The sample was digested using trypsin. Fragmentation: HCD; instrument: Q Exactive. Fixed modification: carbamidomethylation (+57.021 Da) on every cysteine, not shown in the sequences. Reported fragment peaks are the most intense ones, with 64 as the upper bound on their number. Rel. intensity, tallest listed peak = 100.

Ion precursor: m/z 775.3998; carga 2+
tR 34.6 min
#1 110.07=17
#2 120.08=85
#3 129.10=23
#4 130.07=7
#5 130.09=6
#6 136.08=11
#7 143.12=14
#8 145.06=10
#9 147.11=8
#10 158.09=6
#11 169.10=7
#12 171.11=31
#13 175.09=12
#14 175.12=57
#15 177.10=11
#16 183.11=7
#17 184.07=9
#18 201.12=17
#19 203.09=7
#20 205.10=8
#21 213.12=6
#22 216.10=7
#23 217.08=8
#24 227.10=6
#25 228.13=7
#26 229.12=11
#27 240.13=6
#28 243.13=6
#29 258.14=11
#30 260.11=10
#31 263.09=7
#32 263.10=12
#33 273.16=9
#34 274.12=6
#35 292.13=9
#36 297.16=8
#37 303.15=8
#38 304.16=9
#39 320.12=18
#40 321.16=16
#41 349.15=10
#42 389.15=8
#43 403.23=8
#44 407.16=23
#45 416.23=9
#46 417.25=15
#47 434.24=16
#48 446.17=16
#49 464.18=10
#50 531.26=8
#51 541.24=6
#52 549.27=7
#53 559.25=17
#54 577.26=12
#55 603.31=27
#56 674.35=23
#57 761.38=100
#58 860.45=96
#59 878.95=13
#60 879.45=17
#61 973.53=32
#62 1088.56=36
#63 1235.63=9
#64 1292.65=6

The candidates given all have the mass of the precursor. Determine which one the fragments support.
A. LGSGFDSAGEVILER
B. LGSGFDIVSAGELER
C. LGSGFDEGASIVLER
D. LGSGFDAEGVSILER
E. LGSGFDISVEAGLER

Answer: B

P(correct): 99%
Interpreted peaks: imm(F) (120.08); a2 (143.12); int(GS) (145.06); y1-NH3 (158.09); b2 (171.11); y1 (175.12); int(GF-CO) (177.10); int(DI-CO) (201.12); int(GF) (205.10); int(SAG) (216.10); int(DI) (229.12); b3-H2O (240.13); int(EL) (243.13); b3 (258.14); int(FD) (263.10); int(SGF-H2O) (274.12); int(SGF) (292.13); b4-H2O (297.16); y2 (304.16); int(GFD) (320.12); int(GSGF) (349.15); int(SGFD) (407.16); y3 (417.25); a6 (549.27); b6-H2O (559.25); b6 (577.26); y5 (603.31); y6 (674.35); y7 (761.38); y8 (860.45); y9 (973.53); y10 (1088.56); y11 (1235.63); y12 (1292.65)